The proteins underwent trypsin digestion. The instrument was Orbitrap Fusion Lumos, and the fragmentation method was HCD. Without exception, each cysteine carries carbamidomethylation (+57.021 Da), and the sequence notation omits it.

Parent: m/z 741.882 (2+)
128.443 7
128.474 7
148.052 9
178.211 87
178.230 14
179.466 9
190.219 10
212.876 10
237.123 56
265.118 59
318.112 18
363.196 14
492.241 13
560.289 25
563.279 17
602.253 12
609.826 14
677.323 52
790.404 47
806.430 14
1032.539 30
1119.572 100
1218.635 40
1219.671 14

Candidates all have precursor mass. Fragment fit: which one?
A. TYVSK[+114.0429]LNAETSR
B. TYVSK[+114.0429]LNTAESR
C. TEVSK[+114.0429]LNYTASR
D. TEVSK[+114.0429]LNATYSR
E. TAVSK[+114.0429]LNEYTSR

Option: A; peptide: TYVSK[+114.0429]LNAETSR. Matched b and y ion counts: 12 for A, 10 for B, 0 for C, 0 for D and 1 for E.

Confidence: secure
Ions assigned:
y3 363.196
y4 492.241
y5 563.279
y6 677.323
y7 790.404
y8 1032.539
y9 1119.572
y9(2+) 560.289
y10 1218.635
y10(2+) 609.826
b2 265.118
b6 806.430
a2 237.123